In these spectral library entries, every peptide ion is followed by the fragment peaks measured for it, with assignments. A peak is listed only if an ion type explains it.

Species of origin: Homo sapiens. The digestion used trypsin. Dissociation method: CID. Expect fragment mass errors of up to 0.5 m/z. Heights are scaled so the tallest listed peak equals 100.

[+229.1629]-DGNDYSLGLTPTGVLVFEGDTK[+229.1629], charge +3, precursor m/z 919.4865
376.29, 52 y1+
477.34, 36 y2+
569.35, 13 y8++
574.27, 13 y3-H2O+
592.26, 33 y3+
631.26, 35 b4+
632.35, 18 b4+ isotope
649.28, 100 y4+
650.27, 33 y4+ isotope
746.32, 17 y12++
760.30, 25 y5-H2O+
778.34, 39 y5+
779.54, 21 y5+ isotope
794.24, 16 b5+
867.20, 76 b15++
882.40, 17 y15++
925.39, 22 y6+
990.37, 49 b17++
994.37, 30 b7+
995.55, 22 b7+ isotope
1024.38, 25 y7+
1119.54, 12 y8-H2O+
1164.45, 55 b9+
1191.24, 35 b21++
1265.56, 70 b10+
Confidence: very high